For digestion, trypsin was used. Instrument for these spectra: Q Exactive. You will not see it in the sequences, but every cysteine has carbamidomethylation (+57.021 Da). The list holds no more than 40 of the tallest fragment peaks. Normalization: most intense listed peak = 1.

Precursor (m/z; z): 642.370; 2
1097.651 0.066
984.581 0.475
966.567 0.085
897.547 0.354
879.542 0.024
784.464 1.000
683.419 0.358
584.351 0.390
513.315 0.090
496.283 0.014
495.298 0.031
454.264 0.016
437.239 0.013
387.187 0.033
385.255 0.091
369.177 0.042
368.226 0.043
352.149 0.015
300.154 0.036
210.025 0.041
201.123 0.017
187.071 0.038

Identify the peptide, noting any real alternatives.
GELSLTVAQPIR, 99%

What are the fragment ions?
385.255,y3
513.315,y4
584.351,y5
683.419,y6
784.464,y7
897.547,y8
984.581,y9
187.071,b2
300.154,b3
387.187,b4
368.226,y3-17
496.283,y4-17
879.542,y8-18
966.567,y9-18
369.177,b4-18
201.123,internal-LS

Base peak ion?
The peak at m/z 784.464 is assigned to y7, which represents the last 7 residues (TVAQPIR), charge 1+.

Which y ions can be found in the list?
y3, y4, y5, y6, y7, y8 and y9.

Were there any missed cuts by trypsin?
Zero missed sites.